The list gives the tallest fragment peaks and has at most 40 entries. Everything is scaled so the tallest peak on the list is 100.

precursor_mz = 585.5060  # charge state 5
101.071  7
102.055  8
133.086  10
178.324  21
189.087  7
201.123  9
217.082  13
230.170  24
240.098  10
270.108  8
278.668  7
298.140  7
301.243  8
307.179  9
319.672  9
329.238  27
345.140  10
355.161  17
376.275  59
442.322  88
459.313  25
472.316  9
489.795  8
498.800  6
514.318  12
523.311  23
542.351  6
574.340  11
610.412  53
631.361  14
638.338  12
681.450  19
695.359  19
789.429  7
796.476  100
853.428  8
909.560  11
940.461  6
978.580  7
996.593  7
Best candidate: [+229.1629]-VIPAADLSEQISTAGTEASGTGN[+0.9840]M[+15.9949]K[+229.1629] (confidence 99%)
Modified residues: a TMT 6/10/11-plex tag on the N-terminus, deamidation on N23, oxidation on M24 and a TMT 6/10/11-plex tag on K25
Elemental formula: C117[13C]8H209N29[15N]2O46S
Mass error: +1.3 ppm
Share of listed intensity explained: 84%
Cleavages seen: 13 of 24
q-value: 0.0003
Peak annotations: b6 = 796.476 | b2 = 442.322 | y1 = 376.275 | b4 = 610.412 | b1 = 329.238 | y2-CH4SO = 459.313 | tag ion = 230.170 | y2 = 523.311 | b5 = 681.450 | y4 = 695.359 | int PAAD = 355.161 | y4-CH4SO = 631.361 | int SE = 217.082 | y3 = 638.338 | y3-CH4SO = 574.340 | b7 = 909.560 | int SEQ = 345.140 | y3++ = 319.672 | int LS = 201.123 | y6 = 853.428 | a1 = 301.243 | Imm-E = 102.055 | b8 = 996.593 | b8-H2O = 978.580 | Imm-Q = 101.071 | y6-CH4SO = 789.429 | int ST = 189.087 | y7 = 940.461

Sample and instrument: The sample originates from Mus musculus. Conditions of this sample: strain: C57BL/6J; material: quadriceps muscle; extract: TiO2 phosphopeptide enrichment (acetyl-lysine flow-through); sex: male; mixed groups: young, aged, aged + Corylin, pooled reference. The digesting enzyme was trypsin. Acquired on Orbitrap Fusion Lumos.